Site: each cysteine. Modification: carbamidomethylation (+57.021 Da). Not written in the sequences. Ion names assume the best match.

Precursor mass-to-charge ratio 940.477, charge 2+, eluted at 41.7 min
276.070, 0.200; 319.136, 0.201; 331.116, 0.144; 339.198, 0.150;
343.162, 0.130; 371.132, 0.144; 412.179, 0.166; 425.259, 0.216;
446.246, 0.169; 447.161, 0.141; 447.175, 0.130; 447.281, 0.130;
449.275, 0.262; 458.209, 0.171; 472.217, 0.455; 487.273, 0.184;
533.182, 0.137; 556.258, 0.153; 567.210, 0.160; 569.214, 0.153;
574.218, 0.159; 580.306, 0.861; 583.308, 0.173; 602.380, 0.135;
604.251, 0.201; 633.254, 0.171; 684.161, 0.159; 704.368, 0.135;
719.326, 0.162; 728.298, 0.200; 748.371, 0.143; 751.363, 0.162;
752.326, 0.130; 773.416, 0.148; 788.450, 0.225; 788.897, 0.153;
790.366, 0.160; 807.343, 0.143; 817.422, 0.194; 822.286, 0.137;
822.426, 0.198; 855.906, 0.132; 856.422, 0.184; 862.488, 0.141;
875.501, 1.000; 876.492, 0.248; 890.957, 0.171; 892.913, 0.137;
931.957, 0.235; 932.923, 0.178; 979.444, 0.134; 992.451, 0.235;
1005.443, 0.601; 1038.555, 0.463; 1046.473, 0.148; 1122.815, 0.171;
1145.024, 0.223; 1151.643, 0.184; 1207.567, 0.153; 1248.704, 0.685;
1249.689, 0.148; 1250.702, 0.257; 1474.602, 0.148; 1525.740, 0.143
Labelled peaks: 472.217 = b4, 533.182 = int(AWDC), 580.306 = y5, 817.422 = b14++, 875.501 = y8, 890.957 = y15++, 931.957 = parent-NH3++, 1005.443 = b8, 1038.555 = y9, 1151.643 = y10, 1248.704 = y11
Likeliest peptide: VAWDCPIYPVVPVHLD, 0.99
Formula: C89H130N20O23S | Matched intensity: 36% | Cleavage: one end was not made by the enzyme | Residues the ladder does not order: A2-D4, P9-V11, P12-H14, L15-D16

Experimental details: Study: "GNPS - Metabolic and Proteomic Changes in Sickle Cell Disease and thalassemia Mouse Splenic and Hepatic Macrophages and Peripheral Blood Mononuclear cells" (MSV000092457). Source species: Mus musculus. Experimental condition: material: spleen macrophages; health: beta-thalassemia; genotype: Hbbth3/+ (heterozygous beta1/beta2 globin deletion). The proteins underwent trypsin digestion. What were the spectra measured on? timsTOF Pro 2.